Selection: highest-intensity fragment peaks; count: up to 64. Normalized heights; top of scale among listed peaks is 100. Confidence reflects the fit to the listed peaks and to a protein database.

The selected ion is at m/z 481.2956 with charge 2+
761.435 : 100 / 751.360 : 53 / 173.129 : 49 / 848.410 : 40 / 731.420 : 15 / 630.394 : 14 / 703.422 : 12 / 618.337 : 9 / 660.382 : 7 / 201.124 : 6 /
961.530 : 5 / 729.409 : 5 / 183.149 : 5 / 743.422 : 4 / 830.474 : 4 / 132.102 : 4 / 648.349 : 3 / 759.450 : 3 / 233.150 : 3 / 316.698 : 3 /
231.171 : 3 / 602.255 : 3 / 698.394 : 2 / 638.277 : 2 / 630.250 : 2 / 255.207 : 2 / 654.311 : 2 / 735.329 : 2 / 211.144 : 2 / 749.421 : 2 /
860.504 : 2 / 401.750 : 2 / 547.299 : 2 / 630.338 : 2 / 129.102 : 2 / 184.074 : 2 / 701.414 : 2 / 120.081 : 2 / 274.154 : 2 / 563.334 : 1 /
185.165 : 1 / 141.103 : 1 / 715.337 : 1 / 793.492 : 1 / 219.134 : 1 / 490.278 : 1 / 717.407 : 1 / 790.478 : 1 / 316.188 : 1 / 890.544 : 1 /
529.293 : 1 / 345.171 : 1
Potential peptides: {"APAIHQIVL": 0.85, "another sequence or form": 0.15}
PTMs: none
Formula: C45H76N12O11
Monoisotopic mass: 960.5757 Da
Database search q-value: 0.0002
Taxon: Homo sapiens
Neutral mass: 960.577 Da
Peaks accounted for: 132.102 -> y1; 141.103 -> a2; 231.171 -> y2; 490.278 -> b5; 618.337 -> b6; 703.422 -> a7; 731.420 -> b7; 793.492 -> y7; 890.544 -> y8

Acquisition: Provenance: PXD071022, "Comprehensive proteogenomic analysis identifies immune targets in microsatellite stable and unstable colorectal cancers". The sample material stems from Homo sapiens. Recorded for this sample: material: primary tumor tissue (colon); clinical group: gastrointestinal stromal tumor; extract: HLA class I peptides (W6/32 immunoprecipitation). Prep note: protease digestion skipped. Instrument for these spectra: Orbitrap Ascend.